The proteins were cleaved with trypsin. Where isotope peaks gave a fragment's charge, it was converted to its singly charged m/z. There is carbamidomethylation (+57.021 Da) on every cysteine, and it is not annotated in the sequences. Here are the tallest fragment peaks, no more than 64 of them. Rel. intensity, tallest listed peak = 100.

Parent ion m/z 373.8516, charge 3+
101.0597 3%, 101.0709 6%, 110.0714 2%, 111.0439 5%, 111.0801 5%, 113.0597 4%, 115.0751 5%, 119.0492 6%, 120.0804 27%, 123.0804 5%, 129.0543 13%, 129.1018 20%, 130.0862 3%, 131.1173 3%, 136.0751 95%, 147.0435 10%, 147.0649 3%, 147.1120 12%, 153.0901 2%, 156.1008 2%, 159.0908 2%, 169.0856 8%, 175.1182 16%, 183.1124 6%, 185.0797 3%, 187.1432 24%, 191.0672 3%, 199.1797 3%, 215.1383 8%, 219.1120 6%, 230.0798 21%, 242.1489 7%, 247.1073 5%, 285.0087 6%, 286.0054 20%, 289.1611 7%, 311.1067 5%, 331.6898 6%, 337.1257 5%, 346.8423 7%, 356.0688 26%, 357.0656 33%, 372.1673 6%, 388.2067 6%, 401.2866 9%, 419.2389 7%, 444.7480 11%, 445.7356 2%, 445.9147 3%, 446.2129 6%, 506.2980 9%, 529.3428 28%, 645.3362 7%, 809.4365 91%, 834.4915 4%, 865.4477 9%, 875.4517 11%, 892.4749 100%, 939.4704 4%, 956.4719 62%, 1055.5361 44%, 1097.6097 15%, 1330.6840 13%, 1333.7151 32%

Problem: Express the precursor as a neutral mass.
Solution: Applying (m/z − 1.00728) × 3 yields 1118.533 Da.

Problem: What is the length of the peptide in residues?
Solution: 8 residues.

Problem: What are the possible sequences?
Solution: YM[Oxidation]FSRPFR
Assignment confidence: confident, 99%
Other possibilities: none in contention

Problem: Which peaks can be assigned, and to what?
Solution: [(120.0804, "Imm-F"), (136.0751, "Imm-Y"), (175.1182, "y1"), (247.1073, "b2-CH4SO"), (311.1067, "b2"), (331.6898, "y5^2"), (419.2389, "y3"), (645.3362, "y5-NH3"), (809.4365, "y6"), (892.4749, "y7-CH4SO"), (956.4719, "y7")]

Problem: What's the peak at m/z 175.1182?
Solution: m/z 175.1182: y1, the last residue (R), charge 1+.

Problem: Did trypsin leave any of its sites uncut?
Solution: None were missed.

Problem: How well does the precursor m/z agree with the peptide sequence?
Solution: Taking 373.8517 as the calculated m/z, the error equals -0.1 ppm.